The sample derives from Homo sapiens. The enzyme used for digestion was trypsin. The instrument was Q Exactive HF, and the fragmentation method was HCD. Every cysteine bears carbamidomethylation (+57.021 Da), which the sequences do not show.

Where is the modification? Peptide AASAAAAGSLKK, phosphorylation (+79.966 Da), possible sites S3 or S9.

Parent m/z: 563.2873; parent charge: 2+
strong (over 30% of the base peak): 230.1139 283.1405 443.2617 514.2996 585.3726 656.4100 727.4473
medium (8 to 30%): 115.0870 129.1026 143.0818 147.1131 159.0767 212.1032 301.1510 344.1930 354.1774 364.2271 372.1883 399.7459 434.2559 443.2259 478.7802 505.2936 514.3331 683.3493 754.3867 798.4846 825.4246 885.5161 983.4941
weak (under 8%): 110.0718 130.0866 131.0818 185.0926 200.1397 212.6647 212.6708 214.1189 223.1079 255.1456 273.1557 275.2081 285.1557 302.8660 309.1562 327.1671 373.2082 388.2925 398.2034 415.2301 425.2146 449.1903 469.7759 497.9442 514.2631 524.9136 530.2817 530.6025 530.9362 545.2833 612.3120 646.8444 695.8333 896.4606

ion(s): b3 at 230.1139, b4 at 301.1510 and y7 at 754.3867 | fits: S9 | does not fit: S3. S9 bears the modification, and the peptide is AASAAAAGS[Phospho]LKK.

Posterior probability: 0.99
Identified fragments: 147.11: y1, 275.21: y2, 388.29: y3, 612.31: y5, 683.35: y6, 754.39: y7, 825.42: y8, 896.46: y9, 983.49: y10, 143.08: b2, 230.11: b3, 301.15: b4, 372.19: b5, 443.23: b6, 514.26: b7, 129.10: y1-H2O, 130.09: y1-NH3, 514.33: y5-H3PO4, 585.37: y6-H3PO4, 656.41: y7-H3PO4, 727.45: y8-H3PO4, 364.23: y8-H3PO4^2, 798.48: y9-H3PO4, 399.75: y9-H3PO4^2, 885.52: y10-H3PO4, 443.26: y10-H3PO4^2, 478.78: y11-H3PO4^2, 212.10: b3-H2O, 283.14: b4-H2O, 354.18: b5-H2O, 425.21: b6-H2O, 115.09: a2, 273.16: a4, 344.19: a5, 415.23: a6, 514.30: precursor-H3PO4^2, 131.08: internal AS-CO, 159.08: internal AS, 214.12: internal AAA, 285.16: internal AAAA